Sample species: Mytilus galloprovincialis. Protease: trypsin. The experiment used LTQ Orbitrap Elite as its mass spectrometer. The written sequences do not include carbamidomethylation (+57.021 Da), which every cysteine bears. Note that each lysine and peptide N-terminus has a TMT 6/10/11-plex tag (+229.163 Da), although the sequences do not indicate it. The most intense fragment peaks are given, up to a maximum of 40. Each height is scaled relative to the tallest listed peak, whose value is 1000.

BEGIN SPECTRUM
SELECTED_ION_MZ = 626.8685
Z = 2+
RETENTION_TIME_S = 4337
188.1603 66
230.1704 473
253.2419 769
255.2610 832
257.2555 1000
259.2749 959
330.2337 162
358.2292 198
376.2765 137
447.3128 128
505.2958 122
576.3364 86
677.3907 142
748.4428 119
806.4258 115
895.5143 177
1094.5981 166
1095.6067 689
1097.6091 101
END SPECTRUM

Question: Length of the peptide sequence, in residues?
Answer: A total of 7 residues.

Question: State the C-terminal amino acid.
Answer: It is lysine (K).

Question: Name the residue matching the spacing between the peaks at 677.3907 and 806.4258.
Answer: With a residue mass of 129.0426, glutamate (E) matches the gap of 129.0351.

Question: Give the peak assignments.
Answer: y1+ +K (376.28), y2+ +A (447.31), y5+ +ATE (748.44), y6+ +F (895.51), b1+ +Q (358.23), b2+ +F (505.30), b3+ +A (576.34), b4+ +T (677.39), b5+ +E (806.43), a1+ (330.23), whole tag (230.17)

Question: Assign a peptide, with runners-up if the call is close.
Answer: QFATEAK, 0.99